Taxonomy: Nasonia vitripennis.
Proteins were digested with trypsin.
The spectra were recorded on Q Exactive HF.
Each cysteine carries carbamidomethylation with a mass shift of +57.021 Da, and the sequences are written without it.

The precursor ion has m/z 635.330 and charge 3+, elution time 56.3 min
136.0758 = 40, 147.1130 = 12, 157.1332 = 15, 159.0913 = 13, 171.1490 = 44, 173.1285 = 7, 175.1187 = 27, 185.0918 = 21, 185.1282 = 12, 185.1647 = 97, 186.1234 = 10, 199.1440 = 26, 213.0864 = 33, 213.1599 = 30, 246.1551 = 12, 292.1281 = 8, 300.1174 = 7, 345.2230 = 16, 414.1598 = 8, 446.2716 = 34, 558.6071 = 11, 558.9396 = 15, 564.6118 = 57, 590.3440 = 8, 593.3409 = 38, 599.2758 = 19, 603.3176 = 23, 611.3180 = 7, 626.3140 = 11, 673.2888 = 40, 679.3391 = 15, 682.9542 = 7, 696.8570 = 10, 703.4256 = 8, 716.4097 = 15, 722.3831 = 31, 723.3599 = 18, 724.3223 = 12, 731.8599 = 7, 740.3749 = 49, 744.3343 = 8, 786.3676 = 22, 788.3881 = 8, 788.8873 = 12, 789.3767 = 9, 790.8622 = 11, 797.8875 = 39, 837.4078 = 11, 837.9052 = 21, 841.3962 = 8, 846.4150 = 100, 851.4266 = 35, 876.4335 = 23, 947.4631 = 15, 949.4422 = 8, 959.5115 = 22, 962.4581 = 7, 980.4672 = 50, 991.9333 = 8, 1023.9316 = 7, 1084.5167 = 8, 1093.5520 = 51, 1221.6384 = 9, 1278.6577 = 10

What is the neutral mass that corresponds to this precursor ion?
1902.968 Da, the result of (m/z minus 1.00728) times 3.

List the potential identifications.
VLPDSNGKLEEEFTVAR
How sure: secure

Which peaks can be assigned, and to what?
175.1187	y(1)
185.0918	int PD-CO
185.1647	a(2)
186.1234	int GK
213.0864	int PD
213.1599	b(2)
246.1551	y(2)
300.1174	int PDS
345.2230	y(3)
414.1598	int PDSN
446.2716	y(4)
564.6118	y(15) 3+
593.3409	y(5)
599.2758	int PDSNGK
626.3140	b(6)
696.8570	y(12) 2+
722.3831	y(6)
731.8599	y(13)-NH3 2+
740.3749	y(13) 2+
788.8873	y(14)-H2O 2+
789.3767	y(14)-NH3 2+
797.8875	y(14) 2+
837.4078	y(15)-H2O 2+
837.9052	y(15)-NH3 2+
846.4150	y(15) 2+
851.4266	y(7)
962.4581	y(8)-H2O
980.4672	y(8)
1093.5520	y(9)
1221.6384	y(10)
1278.6577	y(11)